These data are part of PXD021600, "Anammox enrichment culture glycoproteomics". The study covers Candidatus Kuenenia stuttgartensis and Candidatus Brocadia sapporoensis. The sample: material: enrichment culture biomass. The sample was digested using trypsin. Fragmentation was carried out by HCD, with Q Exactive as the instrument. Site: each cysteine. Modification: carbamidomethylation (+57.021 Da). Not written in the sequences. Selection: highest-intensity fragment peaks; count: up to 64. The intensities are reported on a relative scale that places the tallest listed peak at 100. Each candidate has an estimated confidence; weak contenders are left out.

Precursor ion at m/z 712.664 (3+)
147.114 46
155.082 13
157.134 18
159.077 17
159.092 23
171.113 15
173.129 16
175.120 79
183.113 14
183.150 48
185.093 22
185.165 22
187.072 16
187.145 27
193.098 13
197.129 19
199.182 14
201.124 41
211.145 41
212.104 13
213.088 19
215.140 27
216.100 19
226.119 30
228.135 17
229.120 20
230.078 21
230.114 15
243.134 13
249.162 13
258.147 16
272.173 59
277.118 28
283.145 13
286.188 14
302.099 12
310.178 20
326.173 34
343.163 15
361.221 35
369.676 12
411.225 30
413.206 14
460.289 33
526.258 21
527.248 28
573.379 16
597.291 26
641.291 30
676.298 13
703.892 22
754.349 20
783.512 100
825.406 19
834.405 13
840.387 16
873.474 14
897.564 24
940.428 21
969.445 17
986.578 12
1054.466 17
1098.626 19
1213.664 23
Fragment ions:
ion	m/z
y1 +K	147.114
y2 +Y	310.178
y3 +T	411.225
y4 +D	526.258
y5 +A	597.291
y7 +LD	825.406
y7^2	413.206
y8 +D	940.428
y9 +N	1054.466
b2 +TN	216.100
b7	840.387
b8 +E	969.445
b6-NH3	676.298
Sequence: TNKEGYFELNDLDADTYK
Estimated confidence: 99%
Chemical formula: C94H138N22O35
Calculated monoisotopic mass: 2134.9695 Da
Cleavages seen: 11 of 17
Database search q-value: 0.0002
Protein: Fibronectin type-III domain-containing protein (kuste4424, Q1Q596)
Residues: 990-1007
Neutral mass: 2134.970 Da
Order not fixed by the main ion series: T1-N2, K3-F7, L12-D13